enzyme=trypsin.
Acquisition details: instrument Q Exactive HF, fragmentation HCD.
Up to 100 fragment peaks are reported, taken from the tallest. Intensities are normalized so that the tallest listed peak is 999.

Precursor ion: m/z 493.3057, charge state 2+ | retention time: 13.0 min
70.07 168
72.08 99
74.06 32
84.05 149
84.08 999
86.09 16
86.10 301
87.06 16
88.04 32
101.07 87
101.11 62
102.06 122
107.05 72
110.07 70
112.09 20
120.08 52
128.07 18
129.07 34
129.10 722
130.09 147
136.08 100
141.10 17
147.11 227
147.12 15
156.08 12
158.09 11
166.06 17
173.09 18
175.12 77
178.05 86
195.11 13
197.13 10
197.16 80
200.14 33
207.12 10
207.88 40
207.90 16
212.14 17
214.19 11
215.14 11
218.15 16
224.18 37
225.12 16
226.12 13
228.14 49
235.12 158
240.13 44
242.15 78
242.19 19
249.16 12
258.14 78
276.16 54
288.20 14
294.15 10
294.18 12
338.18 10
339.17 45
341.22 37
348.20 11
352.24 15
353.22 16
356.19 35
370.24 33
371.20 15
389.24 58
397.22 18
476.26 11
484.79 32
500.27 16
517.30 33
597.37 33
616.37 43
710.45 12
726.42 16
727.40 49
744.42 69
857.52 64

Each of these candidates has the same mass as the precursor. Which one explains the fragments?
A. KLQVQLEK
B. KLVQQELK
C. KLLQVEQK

Candidate A: KLQVQLEK. Matches (b and y ions) = 11 for A, 8 for B and 4 for C.

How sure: 99%
Explained peaks:
147.11,y1
276.16,y2
389.24,y3
517.30,y4
616.37,y5
744.42,y6
857.52,y7
242.19,b2
370.24,b3
597.37,b5
710.45,b6
129.10,y1-18
130.09,y1-17
258.14,y2-18
500.27,y4-17
726.42,y6-18
727.40,y6-17
224.18,b2-18
352.24,b3-18
353.22,b3-17
101.11,a1
214.19,a2
484.79,precursor-17^2
341.22,internal LQV
356.19,internal QVQ
371.20,internal QLE
72.08,V immonium
84.05,E-18 immonium
84.08,K-17 immonium
86.10,L/I immonium
101.07,Q immonium
102.06,E immonium